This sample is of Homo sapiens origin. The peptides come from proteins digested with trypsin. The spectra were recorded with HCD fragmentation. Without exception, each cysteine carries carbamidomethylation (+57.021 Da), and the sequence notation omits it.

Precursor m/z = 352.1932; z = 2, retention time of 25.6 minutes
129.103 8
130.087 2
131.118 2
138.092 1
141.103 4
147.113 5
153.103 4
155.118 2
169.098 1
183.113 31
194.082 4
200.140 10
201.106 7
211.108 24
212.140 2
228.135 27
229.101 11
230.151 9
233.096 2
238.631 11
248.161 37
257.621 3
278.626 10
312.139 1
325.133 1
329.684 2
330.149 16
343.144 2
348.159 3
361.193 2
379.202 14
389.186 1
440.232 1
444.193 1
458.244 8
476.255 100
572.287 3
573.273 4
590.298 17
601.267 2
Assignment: LNPMTK
Match probability: 99%
Runners-up: none close
Molecular formula: C30H54N8O9S
Calculated mass: 702.3734 Da
Precursor mass error: -2.3 ppm
Explained intensity: 81%
Protein's organism: Homo sapiens
Residues whose order the peaks leave open: none
Identified fragments: {"y1": 147.113, "y2": 248.161, "y3": 379.202, "y4": 476.255, "y4^2": 238.631, "y5": 590.298, "b2": 228.135, "y1-H2O": 129.103, "y1-NH3": 130.087, "y2-H2O": 230.151, "y3-H2O": 361.193, "y4-H2O": 458.244, "y5-H2O": 572.287, "y5-NH3": 573.273, "b2-NH3": 211.108, "a2": 200.140, "int(PM-CO)": 201.106, "int(PM)": 229.101, "int(MT)": 233.096, "int(PMT-H2O)": 312.139, "int(PMT)": 330.149, "int(NPM)": 343.144, "int(NPMT)": 444.193}